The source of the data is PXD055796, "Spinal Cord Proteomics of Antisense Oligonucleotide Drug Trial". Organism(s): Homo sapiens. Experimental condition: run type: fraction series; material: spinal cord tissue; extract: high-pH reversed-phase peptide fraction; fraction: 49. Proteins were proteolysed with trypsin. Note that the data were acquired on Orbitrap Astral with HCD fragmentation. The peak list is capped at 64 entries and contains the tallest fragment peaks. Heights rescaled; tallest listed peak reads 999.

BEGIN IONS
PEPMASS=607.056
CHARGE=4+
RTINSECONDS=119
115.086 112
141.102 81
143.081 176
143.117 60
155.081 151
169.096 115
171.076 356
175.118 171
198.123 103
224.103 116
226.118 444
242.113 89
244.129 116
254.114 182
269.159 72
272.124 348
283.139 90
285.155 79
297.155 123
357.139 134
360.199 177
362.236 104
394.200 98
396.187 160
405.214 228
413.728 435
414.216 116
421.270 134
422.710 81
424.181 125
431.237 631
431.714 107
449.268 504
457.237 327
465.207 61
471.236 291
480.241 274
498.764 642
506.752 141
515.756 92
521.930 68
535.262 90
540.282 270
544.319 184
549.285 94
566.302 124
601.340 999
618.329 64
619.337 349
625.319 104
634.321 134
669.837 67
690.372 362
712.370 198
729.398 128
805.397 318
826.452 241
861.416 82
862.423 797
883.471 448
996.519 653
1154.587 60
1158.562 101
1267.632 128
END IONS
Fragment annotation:
175.118,y_1+ +R
360.199,y_3+ +GQ
431.237,y_4+ +A
544.319,y_5+ +I
601.340,y_6+ +G
729.398,y_7+ +Q
826.452,y_8+ +P
413.728,y_8++
883.471,y_9+ +G
996.519,y_10+ +P(+15.99)
498.764,y_10++
549.285,y_11++ +T
1154.587,y_12+ +G
1267.632,y_13+ +P(+15.99)
634.321,y_13++
669.837,y_14++ +A
362.236,b_1+ +(+304.21)-G
449.268,b_2+ +S
619.337,b_4+ +P(+15.99)G
690.372,b_5+ +A
805.397,b_6+ +D
862.423,b_7+ +G
1158.562,b_11+
712.370,y_7-NH3+
405.214,y_8-NH3++
540.282,y_11-H2O++
625.319,y_13-H2O++
421.270,a_2+
141.102,int(PA-CO)
143.081,int(P(+15.99)G-CO)
155.081,int(GP)
169.096,int(PA)
171.076,int(P(+15.99)G)
198.123,int(PQ-CO)
226.118,int(PQ)
242.113,int(P(+15.99)GA)
254.114,int(P(+15.99)GT-H2O)
272.124,int(P(+15.99)GT)
283.139,int(GPQ)
297.155,int(PAGA)
357.139,int(P(+15.99)GAD)
396.187,int(P(+15.99)GPQ)
Proposed peptides:
  (+304.21)-GSP(+15.99)GADGPAGAP(+15.99)GTP(+15.99)GPQGIAGQR (prob. 75%)
Precursor neutral mass: 2424.195 Da